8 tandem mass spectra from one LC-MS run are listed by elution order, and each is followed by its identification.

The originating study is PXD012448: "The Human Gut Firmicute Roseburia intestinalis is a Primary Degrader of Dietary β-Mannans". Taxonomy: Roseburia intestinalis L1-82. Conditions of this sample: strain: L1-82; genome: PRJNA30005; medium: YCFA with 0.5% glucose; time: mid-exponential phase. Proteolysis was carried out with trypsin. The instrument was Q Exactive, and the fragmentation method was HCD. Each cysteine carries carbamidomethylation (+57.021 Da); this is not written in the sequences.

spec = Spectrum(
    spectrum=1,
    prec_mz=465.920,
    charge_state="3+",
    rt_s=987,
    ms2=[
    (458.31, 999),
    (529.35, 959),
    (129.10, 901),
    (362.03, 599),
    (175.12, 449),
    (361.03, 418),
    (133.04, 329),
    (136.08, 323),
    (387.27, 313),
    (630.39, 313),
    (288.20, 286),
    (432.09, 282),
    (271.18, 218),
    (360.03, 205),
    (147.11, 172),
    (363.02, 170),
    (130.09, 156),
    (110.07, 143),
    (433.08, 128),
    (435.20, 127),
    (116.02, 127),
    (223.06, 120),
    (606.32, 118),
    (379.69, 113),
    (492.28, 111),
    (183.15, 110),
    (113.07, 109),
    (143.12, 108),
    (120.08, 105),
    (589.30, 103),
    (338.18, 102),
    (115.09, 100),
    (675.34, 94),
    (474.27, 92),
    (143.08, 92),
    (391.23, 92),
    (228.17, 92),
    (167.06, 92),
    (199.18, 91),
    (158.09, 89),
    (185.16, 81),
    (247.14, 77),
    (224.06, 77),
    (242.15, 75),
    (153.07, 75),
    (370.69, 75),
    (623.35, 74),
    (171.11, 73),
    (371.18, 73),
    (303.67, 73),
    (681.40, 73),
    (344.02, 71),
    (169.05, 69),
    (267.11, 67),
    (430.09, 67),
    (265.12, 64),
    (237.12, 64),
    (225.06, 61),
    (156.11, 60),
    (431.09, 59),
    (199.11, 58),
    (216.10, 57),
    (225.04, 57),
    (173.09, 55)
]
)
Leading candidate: KVYTNCTAAVLR (99%)
Elemental formula: C60H102N18O18S; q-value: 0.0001; Source protein: DUF1490 domain-containing protein (RIL182_02337, C7GCS8); Stretches of unproven order: K1-V2
Ion assignments:
m/z 115.09: AA-28 internal
m/z 133.04: immonium C(cam)
m/z 136.08: immonium Y
m/z 143.08: AA internal
m/z 143.12: AV-28 internal
m/z 158.09: y1-17
m/z 171.11: AV internal
m/z 173.09: TA internal
m/z 175.12: y1
m/z 216.10: TN internal
m/z 228.17: b2
m/z 237.12: YT-28 internal
m/z 242.15: AAV internal
m/z 265.12: YT internal
m/z 271.18: y2-17
m/z 288.20: y2
m/z 303.67: b5^2
m/z 387.27: y3
m/z 391.23: b3
m/z 458.31: y4
m/z 474.27: b4-18
m/z 492.28: b4
m/z 529.35: y5
m/z 589.30: b5-17
m/z 606.32: b5
m/z 630.39: y6

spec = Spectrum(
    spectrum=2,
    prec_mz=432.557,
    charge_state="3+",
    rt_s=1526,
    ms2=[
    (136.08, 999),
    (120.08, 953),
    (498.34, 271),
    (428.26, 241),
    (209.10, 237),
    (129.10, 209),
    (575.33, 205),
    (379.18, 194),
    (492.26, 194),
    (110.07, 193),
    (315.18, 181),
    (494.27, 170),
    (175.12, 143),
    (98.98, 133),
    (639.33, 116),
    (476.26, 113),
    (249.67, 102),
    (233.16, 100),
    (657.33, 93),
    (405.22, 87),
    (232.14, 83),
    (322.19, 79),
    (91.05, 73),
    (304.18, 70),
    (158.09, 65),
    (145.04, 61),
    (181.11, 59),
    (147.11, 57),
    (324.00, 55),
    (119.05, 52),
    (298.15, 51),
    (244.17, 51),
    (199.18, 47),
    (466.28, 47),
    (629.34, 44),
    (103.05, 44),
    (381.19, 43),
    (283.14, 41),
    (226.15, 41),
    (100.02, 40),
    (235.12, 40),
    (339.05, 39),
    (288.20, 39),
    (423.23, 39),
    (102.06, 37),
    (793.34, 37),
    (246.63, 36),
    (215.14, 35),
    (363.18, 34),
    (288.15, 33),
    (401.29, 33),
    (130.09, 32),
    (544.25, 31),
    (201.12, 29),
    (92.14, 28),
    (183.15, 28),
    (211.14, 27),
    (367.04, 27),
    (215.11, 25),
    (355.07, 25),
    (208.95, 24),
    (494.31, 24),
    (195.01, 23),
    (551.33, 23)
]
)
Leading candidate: HAITAYFIM[+15.9949]GR (99%)
Elemental formula: C59H90N16O15S; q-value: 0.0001; Stretches of unproven order: H1-A2
Ion assignments:
m/z 110.07: immonium H
m/z 120.08: immonium F
m/z 136.08: immonium Y
m/z 158.09: y1-17
m/z 175.12: y1
m/z 181.11: a2
m/z 209.10: b2
m/z 215.11: y2-17
m/z 215.14: IT internal
m/z 232.14: y2
m/z 246.63: y4^2
m/z 304.18: b3-18
m/z 315.18: y3-64
m/z 322.19: b3
m/z 379.18: y3
m/z 405.22: b4-18
m/z 423.23: b4
m/z 428.26: y4-64
m/z 466.28: a5
m/z 476.26: b5-18
m/z 492.26: y4
m/z 494.27: b5
m/z 575.33: y5-64
m/z 629.34: a6
m/z 639.33: y5
m/z 657.33: b6

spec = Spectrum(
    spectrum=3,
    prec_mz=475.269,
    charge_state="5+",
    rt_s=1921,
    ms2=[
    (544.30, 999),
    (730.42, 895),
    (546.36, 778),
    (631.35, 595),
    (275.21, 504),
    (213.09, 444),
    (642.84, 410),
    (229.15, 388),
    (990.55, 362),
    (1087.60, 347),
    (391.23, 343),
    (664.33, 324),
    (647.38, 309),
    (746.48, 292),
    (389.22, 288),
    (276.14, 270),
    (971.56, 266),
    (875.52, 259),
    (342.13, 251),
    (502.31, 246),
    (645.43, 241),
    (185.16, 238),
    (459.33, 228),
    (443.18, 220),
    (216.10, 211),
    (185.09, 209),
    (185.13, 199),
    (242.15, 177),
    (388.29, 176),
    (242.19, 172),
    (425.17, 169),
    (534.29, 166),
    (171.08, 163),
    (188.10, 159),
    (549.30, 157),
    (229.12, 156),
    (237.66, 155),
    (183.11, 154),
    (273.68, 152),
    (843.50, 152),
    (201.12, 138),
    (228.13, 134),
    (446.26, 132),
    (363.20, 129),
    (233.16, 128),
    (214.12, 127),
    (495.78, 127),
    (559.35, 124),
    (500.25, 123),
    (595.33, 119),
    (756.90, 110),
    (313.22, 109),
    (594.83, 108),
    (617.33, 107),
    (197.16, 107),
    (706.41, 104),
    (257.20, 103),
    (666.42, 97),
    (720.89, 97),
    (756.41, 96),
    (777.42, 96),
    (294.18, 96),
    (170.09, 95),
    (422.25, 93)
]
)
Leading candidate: M[+15.9949]KLIEVIAGVNTPDETVSAIKK (99%)
Elemental formula: C104H182N26O34S; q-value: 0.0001; Stretches of unproven order: M1-K2, A8-G9, V10-N11
Ion assignments:
m/z 183.11: TV-18 internal
m/z 185.09: PD-28 internal
m/z 185.13: IA internal
m/z 188.10: NT-28 internal
m/z 201.12: TV internal
m/z 213.09: PD internal
m/z 214.12: VN internal
m/z 216.10: NT internal
m/z 228.13: AGV internal
m/z 229.12: EV internal
m/z 242.15: IAG internal
m/z 242.19: KL internal
m/z 257.20: y2-18
m/z 273.68: y5^2
m/z 275.21: y2
m/z 276.14: b2
m/z 342.13: PDE internal
m/z 363.20: y10^3
m/z 388.29: y3
m/z 389.22: b3
m/z 422.25: b7^2
m/z 443.18: TPDE internal
m/z 459.33: y4
m/z 495.78: y9^2
m/z 502.31: b4
m/z 544.30: y10^2
m/z 546.36: y5
m/z 594.83: y11^2
m/z 595.33: y11^2+i
m/z 631.35: b5
m/z 642.84: y12-18^2
m/z 645.43: y6
m/z 666.42: b6-64
m/z 720.89: y14-18^2
m/z 730.42: b6
m/z 746.48: y7
m/z 756.41: y15-18^2
m/z 756.90: y15-17^2
m/z 843.50: b7
m/z 875.52: y8
m/z 971.56: b9
m/z 990.55: y9
m/z 1087.60: y10
Further peaks fit a co-eluting peptide: AKLTTAEFIDAIK (3+, m/z 474.28): b3 313.22, y4 446.26, y5 559.35, y6 706.41

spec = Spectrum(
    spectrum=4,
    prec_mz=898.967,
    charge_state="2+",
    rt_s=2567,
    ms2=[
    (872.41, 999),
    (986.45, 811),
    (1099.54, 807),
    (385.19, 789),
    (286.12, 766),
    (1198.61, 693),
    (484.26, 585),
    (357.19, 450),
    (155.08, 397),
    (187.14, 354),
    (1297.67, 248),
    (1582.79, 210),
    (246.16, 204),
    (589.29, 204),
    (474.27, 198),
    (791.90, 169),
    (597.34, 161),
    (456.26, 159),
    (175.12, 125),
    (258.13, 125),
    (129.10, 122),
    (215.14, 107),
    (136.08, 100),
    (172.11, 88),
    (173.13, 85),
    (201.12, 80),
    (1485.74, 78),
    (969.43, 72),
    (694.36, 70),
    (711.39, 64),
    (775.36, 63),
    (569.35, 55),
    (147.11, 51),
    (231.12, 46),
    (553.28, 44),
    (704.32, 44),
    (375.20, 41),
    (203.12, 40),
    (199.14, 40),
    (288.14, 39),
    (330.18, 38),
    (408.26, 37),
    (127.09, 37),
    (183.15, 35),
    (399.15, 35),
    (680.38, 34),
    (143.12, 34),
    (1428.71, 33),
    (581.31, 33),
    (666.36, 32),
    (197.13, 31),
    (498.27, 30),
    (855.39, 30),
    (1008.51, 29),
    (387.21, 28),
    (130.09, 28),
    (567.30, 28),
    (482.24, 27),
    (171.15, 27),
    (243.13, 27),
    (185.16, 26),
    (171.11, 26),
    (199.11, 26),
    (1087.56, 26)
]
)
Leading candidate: TIPGMVVINPADDVEAR (99%)
Elemental formula: C77H129N21O26S; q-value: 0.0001; Source protein: 1-deoxy-D-xylulose-5-phosphate synthase (dxs_1, C7GFA2); Stretches of unproven order: T1-I2
Ion assignments:
m/z 127.09: PG-28 internal
m/z 155.08: PG internal
m/z 171.15: VV-28 internal
m/z 175.12: y1
m/z 187.14: a2
m/z 197.13: b2-18
m/z 199.14: VV internal
m/z 203.12: MV-28 internal
m/z 215.14: b2
m/z 231.12: MV internal
m/z 246.16: y2
m/z 286.12: PGM internal
m/z 288.14: GMV internal
m/z 330.18: MVV internal
m/z 375.20: y3
m/z 385.19: PGMV internal
m/z 387.21: GMVV internal
m/z 399.15: PADD internal
m/z 474.27: y4
m/z 482.24: b5-18
m/z 484.26: PGMVV internal
m/z 581.31: b6-18
m/z 589.29: y5
m/z 597.34: PGMVVI internal
m/z 680.38: b7-18
m/z 704.32: y6
m/z 775.36: y7
m/z 791.90: y15^2
m/z 855.39: y8-17
m/z 872.41: y8
m/z 969.43: y9-17
m/z 986.45: y9
m/z 1099.54: y10
m/z 1198.61: y11
m/z 1297.67: y12
m/z 1428.71: y13
m/z 1485.74: y14
m/z 1582.79: y15

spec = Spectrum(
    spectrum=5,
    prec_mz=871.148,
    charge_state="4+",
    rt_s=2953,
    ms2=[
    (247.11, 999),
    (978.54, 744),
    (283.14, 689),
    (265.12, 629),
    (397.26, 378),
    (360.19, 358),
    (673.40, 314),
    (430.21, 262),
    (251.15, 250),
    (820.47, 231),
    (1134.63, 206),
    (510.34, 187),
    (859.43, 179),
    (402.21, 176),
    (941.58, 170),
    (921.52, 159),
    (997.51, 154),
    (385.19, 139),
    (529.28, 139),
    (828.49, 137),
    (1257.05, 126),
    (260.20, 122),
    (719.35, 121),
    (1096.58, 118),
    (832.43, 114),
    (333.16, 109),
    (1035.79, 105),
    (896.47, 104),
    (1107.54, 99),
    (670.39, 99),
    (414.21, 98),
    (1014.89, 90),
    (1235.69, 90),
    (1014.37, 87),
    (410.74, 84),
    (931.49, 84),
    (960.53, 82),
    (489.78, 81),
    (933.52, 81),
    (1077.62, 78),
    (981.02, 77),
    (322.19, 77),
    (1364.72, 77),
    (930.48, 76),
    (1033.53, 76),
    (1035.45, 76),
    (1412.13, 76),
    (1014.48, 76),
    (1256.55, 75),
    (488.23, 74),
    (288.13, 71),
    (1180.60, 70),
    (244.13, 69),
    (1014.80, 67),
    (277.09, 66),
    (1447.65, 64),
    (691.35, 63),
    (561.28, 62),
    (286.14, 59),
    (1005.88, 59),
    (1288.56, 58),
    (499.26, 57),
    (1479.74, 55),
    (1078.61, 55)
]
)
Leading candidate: YTIPNAFVM[+15.9949]EYEEHM[+15.9949]DDETGVGTFYLHIK (99%)
Elemental formula: C157H225N35O51S2; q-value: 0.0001; Source protein: Membrane-associated protease 1 (RIL182_02786, C7GEF0); Stretches of unproven order: Y1-T2, I3-V8, M9-D16, G20-V21, I28-K29
Ion assignments:
m/z 247.11: b2-18
m/z 251.15: LH internal
m/z 260.20: y2
m/z 265.12: b2
m/z 277.09: M[+15.9949]E internal
m/z 283.14: PNA internal
m/z 333.16: NAF internal
m/z 360.19: b3-18
m/z 397.26: y3
m/z 410.74: y6^2
m/z 414.21: YLH internal
m/z 430.21: PNAF internal
m/z 489.78: y8^2
m/z 510.34: y4
m/z 529.28: PNAFV internal
m/z 561.28: FYLH internal
m/z 673.40: y5
m/z 820.47: y6
m/z 921.52: y7
m/z 960.53: y8-18
m/z 978.54: y8
m/z 1134.63: y10
m/z 1235.69: y11
m/z 1256.55: y21-64^2
m/z 1257.05: y21-64^2+i
m/z 1288.56: y21^2
m/z 1364.72: y12
m/z 1479.74: y13

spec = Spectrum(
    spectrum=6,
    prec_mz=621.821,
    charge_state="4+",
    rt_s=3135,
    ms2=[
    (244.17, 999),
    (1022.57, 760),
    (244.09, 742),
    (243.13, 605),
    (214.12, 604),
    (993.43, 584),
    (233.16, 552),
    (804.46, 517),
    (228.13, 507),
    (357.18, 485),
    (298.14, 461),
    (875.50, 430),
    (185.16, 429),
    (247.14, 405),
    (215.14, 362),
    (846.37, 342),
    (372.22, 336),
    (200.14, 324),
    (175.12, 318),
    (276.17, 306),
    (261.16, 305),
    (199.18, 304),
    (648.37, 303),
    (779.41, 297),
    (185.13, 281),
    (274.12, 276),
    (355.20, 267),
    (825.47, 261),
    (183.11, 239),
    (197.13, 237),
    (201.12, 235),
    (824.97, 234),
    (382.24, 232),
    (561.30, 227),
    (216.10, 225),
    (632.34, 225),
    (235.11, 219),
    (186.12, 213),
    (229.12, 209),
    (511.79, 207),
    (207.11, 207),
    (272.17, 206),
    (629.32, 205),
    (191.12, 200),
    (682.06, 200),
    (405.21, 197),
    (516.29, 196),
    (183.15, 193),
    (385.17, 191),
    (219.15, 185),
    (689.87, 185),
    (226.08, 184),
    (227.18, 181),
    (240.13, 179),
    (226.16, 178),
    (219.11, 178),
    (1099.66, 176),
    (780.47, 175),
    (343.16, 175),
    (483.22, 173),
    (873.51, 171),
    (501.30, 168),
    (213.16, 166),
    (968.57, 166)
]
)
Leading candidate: LCDEKEAFINEIFAGVFKEPK (99%)
Elemental formula: C114H174N26O34S; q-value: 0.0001; Source protein: SseB protein N-terminal domain-containing protein (RIL182_03426, C7G8I3); Stretches of unproven order: L1-C2, D3-A7, N10-I12, G15-V16, K18-E19, P20-K21
Ion assignments:
m/z 226.16: y2-18
m/z 228.13: AGV internal
m/z 244.17: y2
m/z 274.12: b2
m/z 355.20: y3-18
m/z 357.18: INE internal
m/z 405.21: FKE internal
m/z 501.30: y4
m/z 511.79: y9^2
m/z 648.37: y5
m/z 689.87: y12^2
m/z 804.46: y7
m/z 846.37: b7
m/z 875.50: y8
m/z 993.43: b8
m/z 1022.57: y9

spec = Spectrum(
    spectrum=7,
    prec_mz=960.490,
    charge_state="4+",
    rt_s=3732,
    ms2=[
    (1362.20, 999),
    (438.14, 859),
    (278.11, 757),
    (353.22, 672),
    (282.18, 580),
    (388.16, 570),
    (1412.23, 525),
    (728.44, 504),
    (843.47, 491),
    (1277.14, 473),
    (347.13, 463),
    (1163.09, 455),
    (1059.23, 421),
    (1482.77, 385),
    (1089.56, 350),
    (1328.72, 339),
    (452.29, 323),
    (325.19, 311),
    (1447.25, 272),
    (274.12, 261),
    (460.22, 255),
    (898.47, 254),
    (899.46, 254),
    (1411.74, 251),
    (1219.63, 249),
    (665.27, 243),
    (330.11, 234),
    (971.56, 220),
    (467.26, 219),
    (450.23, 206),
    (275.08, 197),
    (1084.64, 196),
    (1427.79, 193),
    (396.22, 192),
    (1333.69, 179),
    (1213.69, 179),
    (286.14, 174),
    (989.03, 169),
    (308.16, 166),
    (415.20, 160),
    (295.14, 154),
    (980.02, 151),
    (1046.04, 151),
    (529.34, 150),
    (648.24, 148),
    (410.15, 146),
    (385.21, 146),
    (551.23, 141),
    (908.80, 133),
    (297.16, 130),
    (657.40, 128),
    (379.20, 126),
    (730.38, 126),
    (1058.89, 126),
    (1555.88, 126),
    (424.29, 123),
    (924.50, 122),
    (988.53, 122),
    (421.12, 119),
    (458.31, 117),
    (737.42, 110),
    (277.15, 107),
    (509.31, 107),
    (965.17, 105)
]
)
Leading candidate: YNCLNPIAAVGLDLFSDQYEKVDELKDAQAALVR (99%)
Elemental formula: C170H268N44O55S; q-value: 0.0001; Source protein: D-3-phosphoglycerate dehydrogenase (pdxB, C7GAG3); Stretches of unproven order: Y1-N2, P6-I7, Y19-E20, A31-R34
Ion assignments:
m/z 274.12: CL internal
m/z 275.08: NC internal
m/z 278.11: b2
m/z 282.18: PIA internal
m/z 286.14: GLD internal
m/z 325.19: LNP internal
m/z 353.22: PIAA internal
m/z 385.21: VGLD internal
m/z 388.16: NCL internal
m/z 396.22: NPIA internal
m/z 410.15: a3
m/z 421.12: b3-17
m/z 438.14: b3
m/z 452.29: PIAAV internal
m/z 458.31: y4
m/z 509.31: PIAAVG internal
m/z 529.34: y5
m/z 551.23: b4
m/z 648.24: b5-17
m/z 657.40: y6
m/z 665.27: b5
m/z 728.44: y7
m/z 843.47: y8
m/z 924.50: y16^2
m/z 965.17: y26^3
m/z 971.56: y9
m/z 980.02: y17-17^2
m/z 988.53: y17^2
m/z 989.03: y17^2+i
m/z 1046.04: y18^2
m/z 1058.89: y29^3
m/z 1059.23: y29^3+i
m/z 1084.64: y10
m/z 1089.56: y19^2
m/z 1163.09: y20^2
m/z 1213.69: y11
m/z 1219.63: y21^2
m/z 1277.14: y22^2
m/z 1328.72: y12
m/z 1333.69: y23^2
m/z 1362.20: y24^2
m/z 1411.74: y25^2
m/z 1412.23: y25^2+i
m/z 1427.79: y13
m/z 1447.25: y26^2
m/z 1482.77: y27^2
m/z 1555.88: y14

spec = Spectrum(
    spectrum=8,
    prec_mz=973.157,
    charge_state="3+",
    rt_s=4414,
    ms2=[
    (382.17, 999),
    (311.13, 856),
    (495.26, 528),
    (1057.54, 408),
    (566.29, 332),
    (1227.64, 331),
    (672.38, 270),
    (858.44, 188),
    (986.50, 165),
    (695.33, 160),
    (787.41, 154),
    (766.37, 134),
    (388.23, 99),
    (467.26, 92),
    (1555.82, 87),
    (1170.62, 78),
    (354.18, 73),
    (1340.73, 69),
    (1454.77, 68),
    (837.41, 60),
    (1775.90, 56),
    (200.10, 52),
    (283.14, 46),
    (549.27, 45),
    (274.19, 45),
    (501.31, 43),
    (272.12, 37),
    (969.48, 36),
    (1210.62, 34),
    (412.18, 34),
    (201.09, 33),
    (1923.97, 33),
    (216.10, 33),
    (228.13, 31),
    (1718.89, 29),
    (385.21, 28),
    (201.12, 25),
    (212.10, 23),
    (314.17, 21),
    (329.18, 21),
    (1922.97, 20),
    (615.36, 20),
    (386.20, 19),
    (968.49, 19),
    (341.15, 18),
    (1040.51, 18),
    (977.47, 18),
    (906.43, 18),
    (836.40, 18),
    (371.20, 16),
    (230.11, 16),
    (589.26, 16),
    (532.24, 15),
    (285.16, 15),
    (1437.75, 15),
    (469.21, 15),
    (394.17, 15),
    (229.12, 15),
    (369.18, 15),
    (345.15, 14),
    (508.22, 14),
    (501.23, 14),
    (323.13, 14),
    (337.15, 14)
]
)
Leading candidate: [-17.0265]-QAQALAEAASAFGYTNLGIAQADGNINVR (99%)
Elemental formula: C126H197N37O43; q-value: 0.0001; Stretches of unproven order: Q1-Q3, S10-A11, V28-R29
Ion assignments:
m/z 200.10: AQ internal
m/z 201.09: AE internal
m/z 212.10: AAS-18 internal
m/z 216.10: TN internal
m/z 228.13: NL internal
m/z 230.11: AAS internal
m/z 272.12: AEA internal
m/z 274.19: y2
m/z 283.14: a3
m/z 285.16: NLG internal
m/z 311.13: b3
m/z 314.17: LAE internal
m/z 329.18: TNL internal
m/z 354.18: a4
m/z 371.20: y3-17
m/z 382.17: b4
m/z 385.21: ALAE internal
m/z 386.20: TNLG internal
m/z 388.23: y3
m/z 467.26: a5
m/z 469.21: FGYT internal
m/z 495.26: b5
m/z 501.31: y4
m/z 549.27: b6-17
m/z 566.29: b6
m/z 615.36: y5
m/z 672.38: y6
m/z 695.33: b7
m/z 766.37: b8
m/z 787.41: y7
m/z 837.41: b9
m/z 858.44: y8
m/z 906.43: b10-18
m/z 968.49: y9-18
m/z 969.48: y9-17
m/z 977.47: b11-18
m/z 986.50: y9
m/z 1040.51: y10-17
m/z 1057.54: y10
m/z 1170.62: y11
m/z 1210.62: y12-17
m/z 1227.64: y12
m/z 1340.73: y13
m/z 1437.75: y14-17
m/z 1454.77: y14
m/z 1555.82: y15
m/z 1718.89: y16
m/z 1775.90: y17
m/z 1922.97: y18
m/z 1923.97: y18+i